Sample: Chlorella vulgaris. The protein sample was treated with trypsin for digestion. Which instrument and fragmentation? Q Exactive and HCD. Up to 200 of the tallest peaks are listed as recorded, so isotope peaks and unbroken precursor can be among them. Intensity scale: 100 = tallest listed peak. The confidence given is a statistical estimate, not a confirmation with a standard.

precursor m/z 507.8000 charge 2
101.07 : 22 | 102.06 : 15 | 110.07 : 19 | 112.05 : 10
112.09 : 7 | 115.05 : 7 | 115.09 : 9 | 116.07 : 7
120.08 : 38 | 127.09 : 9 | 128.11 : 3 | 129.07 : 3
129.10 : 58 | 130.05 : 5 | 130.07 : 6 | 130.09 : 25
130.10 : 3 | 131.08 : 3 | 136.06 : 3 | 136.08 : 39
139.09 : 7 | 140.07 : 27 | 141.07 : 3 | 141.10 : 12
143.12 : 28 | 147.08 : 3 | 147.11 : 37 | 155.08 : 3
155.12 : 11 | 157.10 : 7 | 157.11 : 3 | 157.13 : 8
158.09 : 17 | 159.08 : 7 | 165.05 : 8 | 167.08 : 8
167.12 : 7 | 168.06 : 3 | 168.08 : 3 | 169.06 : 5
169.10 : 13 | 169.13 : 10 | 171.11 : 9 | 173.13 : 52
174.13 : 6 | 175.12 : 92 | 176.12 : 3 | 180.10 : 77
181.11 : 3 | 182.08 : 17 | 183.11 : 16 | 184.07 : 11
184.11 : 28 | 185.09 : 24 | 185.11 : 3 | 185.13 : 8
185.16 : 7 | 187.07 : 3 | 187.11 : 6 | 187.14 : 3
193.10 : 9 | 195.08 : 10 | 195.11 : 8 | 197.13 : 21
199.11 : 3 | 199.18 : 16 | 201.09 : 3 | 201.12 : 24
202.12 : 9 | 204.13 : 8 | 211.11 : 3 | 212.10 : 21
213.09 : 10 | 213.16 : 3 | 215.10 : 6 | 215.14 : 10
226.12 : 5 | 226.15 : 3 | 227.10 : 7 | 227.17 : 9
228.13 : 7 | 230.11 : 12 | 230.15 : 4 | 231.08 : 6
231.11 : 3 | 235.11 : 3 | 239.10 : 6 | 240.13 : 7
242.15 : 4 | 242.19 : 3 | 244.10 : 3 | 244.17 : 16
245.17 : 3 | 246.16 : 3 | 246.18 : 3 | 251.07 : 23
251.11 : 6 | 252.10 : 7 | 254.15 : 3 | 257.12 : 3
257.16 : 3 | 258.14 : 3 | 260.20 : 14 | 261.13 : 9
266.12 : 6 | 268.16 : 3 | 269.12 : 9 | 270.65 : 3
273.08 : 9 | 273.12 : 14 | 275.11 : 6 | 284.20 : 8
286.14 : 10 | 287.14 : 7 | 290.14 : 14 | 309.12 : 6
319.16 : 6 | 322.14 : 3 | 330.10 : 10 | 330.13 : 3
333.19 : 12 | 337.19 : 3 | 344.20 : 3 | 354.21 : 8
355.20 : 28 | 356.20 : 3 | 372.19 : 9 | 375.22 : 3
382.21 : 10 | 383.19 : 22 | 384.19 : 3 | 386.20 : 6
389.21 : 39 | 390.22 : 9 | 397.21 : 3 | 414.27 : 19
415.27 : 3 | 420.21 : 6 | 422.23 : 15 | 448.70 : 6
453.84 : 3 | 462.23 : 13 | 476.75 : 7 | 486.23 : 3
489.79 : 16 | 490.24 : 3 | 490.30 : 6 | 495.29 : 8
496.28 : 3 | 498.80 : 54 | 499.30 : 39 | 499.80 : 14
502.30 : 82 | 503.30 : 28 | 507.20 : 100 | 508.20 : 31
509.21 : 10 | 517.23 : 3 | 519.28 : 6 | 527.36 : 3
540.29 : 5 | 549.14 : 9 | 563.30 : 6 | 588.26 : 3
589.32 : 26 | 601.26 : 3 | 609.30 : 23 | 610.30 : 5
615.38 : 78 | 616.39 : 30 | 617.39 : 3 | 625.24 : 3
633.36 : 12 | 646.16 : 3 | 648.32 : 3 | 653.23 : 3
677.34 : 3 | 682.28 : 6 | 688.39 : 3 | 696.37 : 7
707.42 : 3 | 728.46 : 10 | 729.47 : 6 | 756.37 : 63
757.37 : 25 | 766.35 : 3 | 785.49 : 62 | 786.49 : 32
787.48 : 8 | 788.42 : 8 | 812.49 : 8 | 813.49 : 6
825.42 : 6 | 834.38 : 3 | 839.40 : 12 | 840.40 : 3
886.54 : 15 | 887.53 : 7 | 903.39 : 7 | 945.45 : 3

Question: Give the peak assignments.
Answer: 101.07: a1, 112.09: imm R-NH3, 157.11: y1-H2O, 158.09: y1-NH3, 175.12: y1, 176.12: y1 M+1, 202.12: a2, 212.10: b2-H2O, 213.09: b2-NH3, 230.11: b2, 231.11: b2 M+1, 269.12: b3-H2O, 273.12: y2-NH3, 284.20: internal-GLL, 287.14: b3, 290.14: y2, 372.19: y3-NH3, 382.21: b4-H2O, 383.19: b4-NH3, 384.19: b4-NH3 M+1, 389.21: y3, 390.22: y3 M+1, 495.29: b5-H2O, 496.28: b5-NH3, 498.80: precursor-H2O(2+), 499.30: precursor-H2O(2+) M+1, 499.80: precursor-H2O(2+) M+2, 502.30: y4, 503.30: y4 M+1, 615.38: y5, 616.39: y5 M+1, 617.39: y5 M+2, 728.46: y6, 729.47: y6 M+1, 785.49: y7, 786.49: y7 M+1, 886.54: y8

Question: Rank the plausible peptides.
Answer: QTGLLLVDR (0.99)

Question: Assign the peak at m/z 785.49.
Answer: You are looking at y7 at m/z 785.49, which corresponds to the last 7 residues (GLLLVDR), charge 1+.

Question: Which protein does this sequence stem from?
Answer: inorganic diphosphatase (D9Q98_010018, A0A9D4TFU7), residues 44 to 52.